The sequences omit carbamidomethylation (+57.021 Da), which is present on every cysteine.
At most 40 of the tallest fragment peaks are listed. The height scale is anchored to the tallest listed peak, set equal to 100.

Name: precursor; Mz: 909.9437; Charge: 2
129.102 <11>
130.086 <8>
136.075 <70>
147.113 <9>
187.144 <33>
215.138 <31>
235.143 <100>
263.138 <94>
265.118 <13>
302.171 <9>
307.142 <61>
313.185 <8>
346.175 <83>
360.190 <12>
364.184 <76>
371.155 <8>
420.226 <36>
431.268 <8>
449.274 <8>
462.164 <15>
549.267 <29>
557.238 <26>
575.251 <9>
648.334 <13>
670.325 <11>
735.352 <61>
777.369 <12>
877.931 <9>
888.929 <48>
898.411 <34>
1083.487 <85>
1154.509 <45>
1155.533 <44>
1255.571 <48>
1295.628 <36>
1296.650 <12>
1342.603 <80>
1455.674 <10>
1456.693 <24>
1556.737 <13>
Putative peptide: VYTLSTAGQYWELCK, 99%
Mods: only the fixed ones | Elemental formula: C83H123N19O25S | Monoisotopic mass: 1817.8658 Da | Mass error: +3.9 ppm | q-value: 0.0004 | From protein: Tectonin beta-propeller repeat-containing protein 1 (Tecpr1, Q80VP0) | Precursor neutral mass: 1817.873 Da
Matched peaks:
y1-H2O 129.102
y1-NH3 130.086
immonium Y 136.075
y1 147.113
int. TL-CO 187.144
int. TL 215.138
a2 235.143
b2 263.138
int. YT 265.118
int. TLS 302.171
y2 307.142
b3-H2O 346.175
b3 364.184
y3 420.226
y4 549.267
y5 735.352
y6 898.411
y8 1083.487
y10 1255.571
y11 1342.603
y12 1455.674
y13 1556.737

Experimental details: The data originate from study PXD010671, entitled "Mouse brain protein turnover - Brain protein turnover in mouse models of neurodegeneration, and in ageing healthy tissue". Sample: Mus musculus. Recorded for this sample: medium: heavy lysine (13C6-lysine) diet. Protein digestion was performed with trypsin. How were the spectra acquired? On Q Exactive, using HCD.